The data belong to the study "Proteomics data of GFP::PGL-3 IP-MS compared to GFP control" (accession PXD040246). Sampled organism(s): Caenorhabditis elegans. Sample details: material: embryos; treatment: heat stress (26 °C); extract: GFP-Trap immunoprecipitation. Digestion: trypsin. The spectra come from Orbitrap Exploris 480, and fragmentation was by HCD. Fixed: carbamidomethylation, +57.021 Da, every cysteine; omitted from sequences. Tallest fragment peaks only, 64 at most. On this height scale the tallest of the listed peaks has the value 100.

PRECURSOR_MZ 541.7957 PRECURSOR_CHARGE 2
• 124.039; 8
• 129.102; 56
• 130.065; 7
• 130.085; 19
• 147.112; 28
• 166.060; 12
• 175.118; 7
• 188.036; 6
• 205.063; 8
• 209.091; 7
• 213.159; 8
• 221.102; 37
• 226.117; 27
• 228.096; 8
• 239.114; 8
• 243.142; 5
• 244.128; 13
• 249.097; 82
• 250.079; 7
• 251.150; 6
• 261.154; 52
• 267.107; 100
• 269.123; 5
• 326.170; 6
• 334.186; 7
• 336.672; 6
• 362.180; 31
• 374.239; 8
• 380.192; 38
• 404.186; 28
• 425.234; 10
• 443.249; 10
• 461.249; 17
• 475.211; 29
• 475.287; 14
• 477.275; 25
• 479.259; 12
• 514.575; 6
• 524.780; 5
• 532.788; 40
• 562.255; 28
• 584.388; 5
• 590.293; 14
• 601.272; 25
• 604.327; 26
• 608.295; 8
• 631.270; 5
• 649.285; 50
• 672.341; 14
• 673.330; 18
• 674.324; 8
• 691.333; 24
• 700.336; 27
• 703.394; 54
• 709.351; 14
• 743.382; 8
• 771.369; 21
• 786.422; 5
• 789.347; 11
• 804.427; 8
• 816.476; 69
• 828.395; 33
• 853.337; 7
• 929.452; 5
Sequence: EHLVETINK [99%]
Modifications: none; Calculated mass: 1081.5768 Da; Intensity explained: 61%; Bond coverage: 8 of 8; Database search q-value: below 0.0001; Protein match: UBR-type domain-containing protein (ubr-4, A0A0S4XR36); Location: 4168-4176; Organism: Caenorhabditis elegans; Precursor neutral mass: 1081.577 Da
Peak assignments: 267.107 [b2], 249.097 [b2-H2O], 816.476 [y7], 129.102 [y1-H2O], 703.394 [y6], 261.154 [y2], 532.788 [parent-H2O++], 380.192 [b3], 362.180 [b3-H2O], 147.112 [y1], 604.327 [y5], 477.275 [y8++], 691.333 [b6-H2O], 130.085 [y1-NH3], 461.249 [b4-H2O], 475.287 [y4], 709.351 [b6], 590.293 [b5-H2O], 244.128 [y2-NH3], 479.259 [b4], 443.249 [internal-LVET], 804.427 [b7-H2O], 239.114 [a2], 374.239 [y3], 213.159 [internal-LV], 608.295 [b5], 251.150 [internal-HL], 243.142 [y2-H2O]